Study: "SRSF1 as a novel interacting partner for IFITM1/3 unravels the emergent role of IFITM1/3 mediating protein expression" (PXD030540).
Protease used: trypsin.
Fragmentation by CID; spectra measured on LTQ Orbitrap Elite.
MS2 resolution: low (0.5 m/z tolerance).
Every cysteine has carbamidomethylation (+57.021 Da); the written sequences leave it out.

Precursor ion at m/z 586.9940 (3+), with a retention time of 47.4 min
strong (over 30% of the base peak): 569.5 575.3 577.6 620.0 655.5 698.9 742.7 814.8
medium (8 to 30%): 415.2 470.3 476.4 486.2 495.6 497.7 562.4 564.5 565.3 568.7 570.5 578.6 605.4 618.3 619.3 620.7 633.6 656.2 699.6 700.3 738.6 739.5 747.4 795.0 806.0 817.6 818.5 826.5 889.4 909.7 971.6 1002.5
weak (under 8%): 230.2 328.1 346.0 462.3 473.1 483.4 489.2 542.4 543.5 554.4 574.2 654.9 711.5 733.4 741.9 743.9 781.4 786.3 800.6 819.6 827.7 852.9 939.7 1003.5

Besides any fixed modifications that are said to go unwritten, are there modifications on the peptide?
Yes, list a heavy SILAC label on K11 and a heavy SILAC label on K16.

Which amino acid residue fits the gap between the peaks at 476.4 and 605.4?
The interval measures 129.0 and matches glutamate (E), residue mass 129.0.

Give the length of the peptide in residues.
16 amino acid residues.

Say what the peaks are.
476.4 -> y4, 605.4 -> y5, 739.5 -> y6, 462.3 -> y8^2, 562.4 -> y10^2, 620.0 -> y11^2, 655.5 -> y12^2, 698.9 -> y13^2, 742.7 -> y14^2, 495.6 -> y14^3, 577.6 -> b11^2, 733.4 -> y14-H2O^2, 618.3 -> b6-H2O, 889.4 -> b9-H2O, 1002.5 -> b10-H2O, 633.6 -> b12-H2O^2, 795.0 -> b15-H2O^2, 747.4 -> b14^2 or b7-H2O, 1003.5 -> b10-H2O isotope

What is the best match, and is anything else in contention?
QFSSADEAALK(+6)EPIIK(+6) (confidence 0.99)